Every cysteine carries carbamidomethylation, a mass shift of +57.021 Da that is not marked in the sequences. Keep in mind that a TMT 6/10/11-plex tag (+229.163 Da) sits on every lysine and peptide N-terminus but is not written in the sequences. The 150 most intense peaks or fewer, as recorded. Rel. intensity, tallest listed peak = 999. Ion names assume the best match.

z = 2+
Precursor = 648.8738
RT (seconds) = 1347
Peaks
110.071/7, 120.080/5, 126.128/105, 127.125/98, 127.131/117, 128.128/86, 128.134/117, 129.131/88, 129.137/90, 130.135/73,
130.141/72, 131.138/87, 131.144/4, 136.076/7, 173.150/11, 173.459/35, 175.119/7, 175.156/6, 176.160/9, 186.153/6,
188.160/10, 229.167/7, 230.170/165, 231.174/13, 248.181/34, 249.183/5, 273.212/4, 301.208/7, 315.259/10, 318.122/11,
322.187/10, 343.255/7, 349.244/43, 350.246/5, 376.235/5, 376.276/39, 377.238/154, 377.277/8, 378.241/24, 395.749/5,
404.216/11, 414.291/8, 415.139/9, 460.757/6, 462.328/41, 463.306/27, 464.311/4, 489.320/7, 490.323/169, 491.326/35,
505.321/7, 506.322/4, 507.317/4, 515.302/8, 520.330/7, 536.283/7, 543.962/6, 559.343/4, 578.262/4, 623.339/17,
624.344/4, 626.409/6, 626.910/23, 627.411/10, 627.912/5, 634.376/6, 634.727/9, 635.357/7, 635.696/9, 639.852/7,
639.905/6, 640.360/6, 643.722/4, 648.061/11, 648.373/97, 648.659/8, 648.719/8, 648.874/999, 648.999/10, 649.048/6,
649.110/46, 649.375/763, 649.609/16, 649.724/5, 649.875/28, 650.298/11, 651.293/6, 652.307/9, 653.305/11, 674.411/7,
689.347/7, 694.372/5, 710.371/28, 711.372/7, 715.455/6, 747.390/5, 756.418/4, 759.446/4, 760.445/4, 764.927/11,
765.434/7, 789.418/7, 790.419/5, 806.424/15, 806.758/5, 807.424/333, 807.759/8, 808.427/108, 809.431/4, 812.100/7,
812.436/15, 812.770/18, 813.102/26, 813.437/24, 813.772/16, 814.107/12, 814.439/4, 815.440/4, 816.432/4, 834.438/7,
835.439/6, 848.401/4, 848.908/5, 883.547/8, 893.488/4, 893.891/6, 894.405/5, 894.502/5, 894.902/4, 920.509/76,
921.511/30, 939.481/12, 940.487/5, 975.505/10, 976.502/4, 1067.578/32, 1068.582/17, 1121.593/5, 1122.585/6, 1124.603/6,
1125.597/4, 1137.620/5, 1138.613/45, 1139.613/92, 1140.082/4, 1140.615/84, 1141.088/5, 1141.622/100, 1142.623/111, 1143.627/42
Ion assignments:
m/z 120.080: imm F
m/z 126.128: reporter ion
m/z 127.125: reporter ion
m/z 127.131: reporter ion
m/z 128.128: reporter ion
m/z 128.134: reporter ion
m/z 129.131: reporter ion
m/z 129.137: reporter ion
m/z 130.135: reporter ion
m/z 130.141: reporter ion
m/z 131.138: reporter ion
m/z 131.144: reporter ion
m/z 230.170: intact tag
m/z 231.174: intact tag isotope
m/z 349.244: a1+
m/z 350.246: a1+ isotope
m/z 376.276: y1+
m/z 377.238: b1+
m/z 377.277: y1+ isotope
m/z 378.241: b1+ isotope
m/z 404.216: y5++
m/z 460.757: y6++
m/z 462.328: a2+
m/z 463.306: y2+
m/z 464.311: y2+ isotope
m/z 490.323: b2+
m/z 491.326: b2+ isotope
m/z 623.339: y3+
m/z 624.344: y3+ isotope
m/z 648.874: precursor++
m/z 674.411: b4+
m/z 710.371: y4+
m/z 711.372: y4+ isotope
m/z 789.418: y5-H2O+
m/z 790.419: y5-H2O+ isotope
m/z 807.424: y5+
m/z 808.427: y5+ isotope
m/z 809.431: y5+ 2nd isotope
m/z 816.432: b5-H2O+
m/z 834.438: b5+
m/z 835.439: b5+ isotope
m/z 920.509: y6+
m/z 921.511: y6+ isotope
Sequences that fit:
#1 FLPSCSK, 99%
Mods: only the fixed ones; Share of listed intensity explained: 60%; Bond coverage: 6 of 6; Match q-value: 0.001; Protein's organism: Homo sapiens; Neutral mass: 1295.733 Da; Residues the ladder does not order: none

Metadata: This sample is of Homo sapiens origin. The sample: material: sperm from semen; clinical group: normal. Peptides were produced with trypsin as the protease. Tandem mass spectra were obtained on Orbitrap Fusion by means of HCD fragmentation.